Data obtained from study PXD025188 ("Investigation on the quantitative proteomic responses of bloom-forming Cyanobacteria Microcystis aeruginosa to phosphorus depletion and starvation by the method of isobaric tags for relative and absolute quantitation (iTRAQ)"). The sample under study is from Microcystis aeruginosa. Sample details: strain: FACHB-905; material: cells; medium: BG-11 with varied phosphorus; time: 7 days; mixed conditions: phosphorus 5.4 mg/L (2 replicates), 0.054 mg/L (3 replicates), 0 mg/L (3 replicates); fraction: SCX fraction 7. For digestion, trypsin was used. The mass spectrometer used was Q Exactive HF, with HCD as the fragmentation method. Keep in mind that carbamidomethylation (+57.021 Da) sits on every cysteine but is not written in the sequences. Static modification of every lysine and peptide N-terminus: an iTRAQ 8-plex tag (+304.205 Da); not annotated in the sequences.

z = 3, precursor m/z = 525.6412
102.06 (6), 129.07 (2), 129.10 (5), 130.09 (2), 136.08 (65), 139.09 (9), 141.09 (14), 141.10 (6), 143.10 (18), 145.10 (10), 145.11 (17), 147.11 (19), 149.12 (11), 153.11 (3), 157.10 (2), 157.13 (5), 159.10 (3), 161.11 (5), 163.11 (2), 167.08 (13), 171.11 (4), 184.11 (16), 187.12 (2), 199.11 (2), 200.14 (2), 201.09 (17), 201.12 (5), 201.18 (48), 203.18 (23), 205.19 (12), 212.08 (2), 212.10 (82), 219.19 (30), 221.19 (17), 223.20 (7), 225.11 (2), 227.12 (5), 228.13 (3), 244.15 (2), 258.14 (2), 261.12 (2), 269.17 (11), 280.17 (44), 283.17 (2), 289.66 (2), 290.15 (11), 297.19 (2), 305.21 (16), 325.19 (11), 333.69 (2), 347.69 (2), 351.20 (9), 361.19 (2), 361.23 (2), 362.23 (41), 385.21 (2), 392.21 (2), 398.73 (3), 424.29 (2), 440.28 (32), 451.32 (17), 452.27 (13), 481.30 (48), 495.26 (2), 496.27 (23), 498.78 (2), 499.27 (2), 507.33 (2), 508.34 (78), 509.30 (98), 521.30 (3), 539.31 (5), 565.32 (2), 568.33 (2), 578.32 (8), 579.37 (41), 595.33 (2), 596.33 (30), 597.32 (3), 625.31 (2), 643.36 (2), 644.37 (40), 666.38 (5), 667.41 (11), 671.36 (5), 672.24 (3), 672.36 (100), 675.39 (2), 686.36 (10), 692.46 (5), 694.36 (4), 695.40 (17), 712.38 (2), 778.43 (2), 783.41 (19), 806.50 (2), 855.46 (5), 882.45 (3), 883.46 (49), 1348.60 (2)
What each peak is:
m/z 451.32: y1 +K
m/z 508.34: y2 +G
m/z 579.37: y3 +A
m/z 692.46: y4 +L
m/z 806.50: y5 +N
m/z 452.27: y6++ +P
m/z 362.23: b1 +G
m/z 509.30: b2 +F
m/z 672.36: b3 +Y
m/z 883.46: b5 +PN
m/z 481.30: a2
m/z 644.37: a3
m/z 855.46: a5
m/z 129.07: internal-AG
m/z 184.11: internal-PN-CO
m/z 200.14: internal-NL-CO
m/z 212.10: internal-PN
m/z 228.13: internal-NL
m/z 261.12: internal-YP
m/z 325.19: internal-PNL
m/z 136.08: imm Y
Suggested sequence: GFYPNLAGK
Posterior probability: 99%
Next best: none
Modifications: only the fixed ones; Chemical formula: C60[13C]14H115N17[15N]2O18; Monoisotopic mass: 1573.9078 Da; Precursor error: -3.8 ppm; Protein: Photosystem II extrinsic protein U (psbU, B0JNP1); Residues: 72-80; Taxon: Microcystis aeruginosa; Precursor neutral mass: 1573.902 Da